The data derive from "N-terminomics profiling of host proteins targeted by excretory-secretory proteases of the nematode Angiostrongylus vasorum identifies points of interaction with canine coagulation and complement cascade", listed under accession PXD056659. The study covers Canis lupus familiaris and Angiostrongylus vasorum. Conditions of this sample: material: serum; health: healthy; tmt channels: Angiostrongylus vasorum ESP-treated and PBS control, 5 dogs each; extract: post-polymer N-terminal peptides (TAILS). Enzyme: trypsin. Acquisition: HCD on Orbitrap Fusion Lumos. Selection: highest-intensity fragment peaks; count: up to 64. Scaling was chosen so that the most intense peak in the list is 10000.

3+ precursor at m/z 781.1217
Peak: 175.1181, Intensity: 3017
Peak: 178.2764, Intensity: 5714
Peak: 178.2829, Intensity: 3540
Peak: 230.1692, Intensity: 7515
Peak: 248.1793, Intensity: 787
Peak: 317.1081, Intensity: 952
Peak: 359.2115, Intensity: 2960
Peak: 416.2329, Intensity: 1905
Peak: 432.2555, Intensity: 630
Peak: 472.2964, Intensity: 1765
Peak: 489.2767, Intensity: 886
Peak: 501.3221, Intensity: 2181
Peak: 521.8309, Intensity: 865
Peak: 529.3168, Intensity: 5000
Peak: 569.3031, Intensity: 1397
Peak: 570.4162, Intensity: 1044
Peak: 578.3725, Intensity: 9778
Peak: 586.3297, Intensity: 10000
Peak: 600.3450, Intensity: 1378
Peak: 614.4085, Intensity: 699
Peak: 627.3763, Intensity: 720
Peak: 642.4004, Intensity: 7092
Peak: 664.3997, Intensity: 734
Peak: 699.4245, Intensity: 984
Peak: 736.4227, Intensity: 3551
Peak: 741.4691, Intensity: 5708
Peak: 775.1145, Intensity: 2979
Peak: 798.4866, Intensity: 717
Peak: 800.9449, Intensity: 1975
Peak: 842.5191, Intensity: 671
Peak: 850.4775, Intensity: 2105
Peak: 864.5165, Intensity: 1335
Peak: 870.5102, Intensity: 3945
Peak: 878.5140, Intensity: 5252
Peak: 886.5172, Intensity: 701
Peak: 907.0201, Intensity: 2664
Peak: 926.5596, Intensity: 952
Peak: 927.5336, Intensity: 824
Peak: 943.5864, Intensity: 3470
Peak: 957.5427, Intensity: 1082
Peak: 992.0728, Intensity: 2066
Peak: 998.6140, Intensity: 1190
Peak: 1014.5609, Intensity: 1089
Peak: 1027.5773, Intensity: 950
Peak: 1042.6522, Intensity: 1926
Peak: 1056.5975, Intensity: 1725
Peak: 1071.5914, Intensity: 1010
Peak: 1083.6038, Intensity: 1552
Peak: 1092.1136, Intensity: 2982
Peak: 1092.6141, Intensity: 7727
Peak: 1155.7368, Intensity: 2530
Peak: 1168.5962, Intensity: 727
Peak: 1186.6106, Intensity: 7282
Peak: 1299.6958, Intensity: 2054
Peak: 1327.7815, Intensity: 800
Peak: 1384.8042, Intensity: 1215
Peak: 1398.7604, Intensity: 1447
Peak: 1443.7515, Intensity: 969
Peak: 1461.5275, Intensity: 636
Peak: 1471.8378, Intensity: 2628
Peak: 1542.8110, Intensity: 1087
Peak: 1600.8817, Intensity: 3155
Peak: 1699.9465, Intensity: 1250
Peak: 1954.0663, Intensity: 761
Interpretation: [+229.1629]-VQLVESGEDLVK[+229.1629]PGGSLR (0.95)
Modified residues: a TMT 6/10/11-plex tag on the N-terminus and a TMT 6/10/11-plex tag on K12; Matched intensity: 44%; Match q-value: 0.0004; Cleavage: one end was not made by the enzyme
Peak annotations: 175.1181 y1 | 230.1692 tag ion | 432.2555 y4 | 472.2964 y7++ | 489.2767 y5 | 521.8309 y8++ | 569.3031 y6-NH3 | 570.4162 internal-LVK[+229.1629] | 578.3725 y9++ | 586.3297 y6 | 627.3763 y10-NH3++ | 775.1145 precursor-H2O+++ | 798.4866 b5 | 878.5140 b12++ | 926.5596 y7-NH3 | 943.5864 y7 | 1027.5773 b16++ | 1042.6522 y8 | 1071.5914 b8 | 1155.7368 y9 | 1168.5962 b9-H2O | 1186.6106 b9 | 1299.6958 b10 | 1398.7604 b11